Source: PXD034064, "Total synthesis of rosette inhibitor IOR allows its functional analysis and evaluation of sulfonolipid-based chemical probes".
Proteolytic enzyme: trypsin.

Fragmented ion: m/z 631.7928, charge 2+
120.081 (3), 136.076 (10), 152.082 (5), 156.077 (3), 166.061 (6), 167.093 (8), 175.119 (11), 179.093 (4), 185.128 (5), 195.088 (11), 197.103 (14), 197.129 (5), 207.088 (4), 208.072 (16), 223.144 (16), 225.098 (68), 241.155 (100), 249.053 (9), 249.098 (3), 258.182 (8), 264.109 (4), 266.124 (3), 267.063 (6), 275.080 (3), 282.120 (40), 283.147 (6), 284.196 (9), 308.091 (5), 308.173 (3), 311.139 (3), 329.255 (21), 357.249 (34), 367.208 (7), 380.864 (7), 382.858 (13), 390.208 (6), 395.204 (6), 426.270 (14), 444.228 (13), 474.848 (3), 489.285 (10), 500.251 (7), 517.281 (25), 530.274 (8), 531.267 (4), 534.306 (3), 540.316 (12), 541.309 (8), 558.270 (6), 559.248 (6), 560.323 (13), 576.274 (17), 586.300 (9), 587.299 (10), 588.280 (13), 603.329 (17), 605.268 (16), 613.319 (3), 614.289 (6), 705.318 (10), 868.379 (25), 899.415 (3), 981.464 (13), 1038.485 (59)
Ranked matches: {"SHGIYEGENTR": "99%"}
Modified residues: none
Calculated monoisotopic mass: 1261.5687 Da
Precursor error: +1.8 ppm
Source protein: Peptidase S9 (dpp4, A0A918ULY7)
Protein's organism: Echinicola pacifica
Measured neutral mass: 1261.571 Da
Assigned peaks:
- y1, 175.119
- y3, 390.208
- y5, 576.274
- y6, 705.318
- y7, 868.379
- y8, 981.464
- y9, 1038.485
- y10 2+, 588.280
- b2, 225.098
- b3, 282.120
- b4, 395.204
- b5, 558.270
- y5-NH3, 559.248
- b2-H2O, 207.088
- b3-H2O, 264.109
- a2, 197.103
- a4, 367.208
- a5, 530.274
- int. HGI, 308.173
- imm Y, 136.076